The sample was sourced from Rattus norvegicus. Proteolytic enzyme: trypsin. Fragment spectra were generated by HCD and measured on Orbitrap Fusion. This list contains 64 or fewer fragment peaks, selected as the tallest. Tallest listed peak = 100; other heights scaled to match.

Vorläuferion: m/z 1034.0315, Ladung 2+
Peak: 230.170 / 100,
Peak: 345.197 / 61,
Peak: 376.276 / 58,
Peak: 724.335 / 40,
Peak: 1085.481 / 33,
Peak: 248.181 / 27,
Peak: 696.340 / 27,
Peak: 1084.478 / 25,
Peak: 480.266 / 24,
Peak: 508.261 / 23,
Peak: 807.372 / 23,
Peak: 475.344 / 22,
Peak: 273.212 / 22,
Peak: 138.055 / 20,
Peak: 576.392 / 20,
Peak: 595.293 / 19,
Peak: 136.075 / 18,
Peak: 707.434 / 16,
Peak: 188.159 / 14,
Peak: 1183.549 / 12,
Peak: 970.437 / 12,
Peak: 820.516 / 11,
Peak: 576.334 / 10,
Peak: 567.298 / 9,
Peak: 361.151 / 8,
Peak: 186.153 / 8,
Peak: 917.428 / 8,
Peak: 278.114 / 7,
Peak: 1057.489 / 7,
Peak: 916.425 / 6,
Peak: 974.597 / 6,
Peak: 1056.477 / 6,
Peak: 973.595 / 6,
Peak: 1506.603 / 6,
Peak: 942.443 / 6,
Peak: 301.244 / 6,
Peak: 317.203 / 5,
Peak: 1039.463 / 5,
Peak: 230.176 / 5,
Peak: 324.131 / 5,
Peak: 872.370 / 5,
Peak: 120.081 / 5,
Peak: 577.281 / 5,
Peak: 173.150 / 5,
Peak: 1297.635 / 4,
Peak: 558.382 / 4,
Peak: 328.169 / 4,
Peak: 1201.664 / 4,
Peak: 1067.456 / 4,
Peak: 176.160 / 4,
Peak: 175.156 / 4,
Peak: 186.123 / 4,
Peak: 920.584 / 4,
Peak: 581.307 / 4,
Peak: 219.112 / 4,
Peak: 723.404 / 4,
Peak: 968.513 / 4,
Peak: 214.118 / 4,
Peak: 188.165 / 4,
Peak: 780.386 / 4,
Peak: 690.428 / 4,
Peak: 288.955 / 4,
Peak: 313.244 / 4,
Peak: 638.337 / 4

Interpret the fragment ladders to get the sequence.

The uncharged mass of the precursor at m/z 1034.0315 (2+) is 2066.048 Da.

From the C-terminus, the y series, with water plus one proton (19.018) as its origin:
y1 376.276: +357.258 = K(+229.16)
y2 475.344: +99.068 = V
y3 576.392: +101.048 = T
y4 707.434: +131.042 = M
y5 820.516: +113.082 = L/I
Beyond the last y ion, up to the whole peptide (MH+): 1246.54 = an open gap

b ions in order from the N-terminus, measured from a proton (1.007):
b1 345.197: +344.190 = D with the terminal +229.16
b2 508.261: +163.064 = Y
b3 595.293: +87.032 = S
b4 724.335: +129.042 = E

Joining the ladders at b 724.335 and y 820.516: 523.21 = an open gap

Combined: (tmt)-DYSE<gap 523.21>LMTVK(tmt). These steps give only the mass of each gap. L = Leu or Ile.

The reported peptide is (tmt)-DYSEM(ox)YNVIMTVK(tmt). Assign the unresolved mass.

The gap of 523.21 is M(ox)YNV, calculated 523.210.
Its calculated mass is 2066.047 Da, and the precursor gives 2066.048.

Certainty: 99%
Fragment assignments: 136.075 -> immonium Y | 230.170 -> tag ion | 317.203 -> a1+ | 345.197 -> b1+ | 376.276 -> y1+ | 475.344 -> y2+ | 480.266 -> a2+ | 508.261 -> b2+ | 558.382 -> y3-H2O+ | 567.298 -> a3+ | 576.392 -> y3+ | 577.281 -> b3-H2O+ | 595.293 -> b3+ | 696.340 -> a4+ | 707.434 -> y4+ | 724.335 -> b4+ | 807.372 -> b5-CH4SO+ | 820.516 -> y5+ | 970.437 -> b6-CH4SO+ | 1084.478 -> b7-CH4SO+ | 1085.481 -> b7-CH4SO+ M+1 | 1183.549 -> b8-CH4SO+